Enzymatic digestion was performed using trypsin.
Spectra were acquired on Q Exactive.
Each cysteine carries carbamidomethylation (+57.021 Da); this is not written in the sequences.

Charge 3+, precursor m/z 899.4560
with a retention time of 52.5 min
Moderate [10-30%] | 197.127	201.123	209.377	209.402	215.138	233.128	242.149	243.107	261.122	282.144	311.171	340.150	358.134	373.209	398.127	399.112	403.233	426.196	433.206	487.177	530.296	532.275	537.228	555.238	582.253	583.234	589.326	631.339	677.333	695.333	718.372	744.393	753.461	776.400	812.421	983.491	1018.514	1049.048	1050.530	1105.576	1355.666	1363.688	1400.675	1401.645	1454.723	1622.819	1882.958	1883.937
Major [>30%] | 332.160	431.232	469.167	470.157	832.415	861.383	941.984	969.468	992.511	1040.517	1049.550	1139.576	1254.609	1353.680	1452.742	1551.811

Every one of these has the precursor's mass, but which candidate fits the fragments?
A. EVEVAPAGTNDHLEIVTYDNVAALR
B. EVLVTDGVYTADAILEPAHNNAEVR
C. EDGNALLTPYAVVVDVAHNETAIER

Choice C (EDGNALLTPYAVVVDVAHNETAIER). Series b and y, matched ions: 0 for A, 2 for B and 19 for C.

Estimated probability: 0.99
Fragment annotation: y17++ 941.984, b5-H2O 469.167, y9 1040.517, y11 1254.609, y12 1353.680, y18++ 992.511, y13 1452.742, y8 969.468, y10 1139.576, y19++ M+1 1049.550, y14 1551.811, PYA internal 332.160, b5-NH3 470.157, y7 832.415, y19++ 1049.048, PY internal 261.122, PYAVV internal 530.296, b5 487.177, TPYA internal 433.206, b6-H2O 582.253, b4-H2O 398.127, DGNA internal 358.134, LT internal 215.138, y20++ 1105.576, y6 718.372, y5 589.326, LT-H2O internal 197.127, GNA internal 243.107, b6-NH3 583.234, PY-CO internal 233.128, b4-NH3 399.112, y15 1622.819, y14++ 776.400, y12++ 677.333, b7-H2O 695.333, y18-H2O++ 983.491, y17 1882.958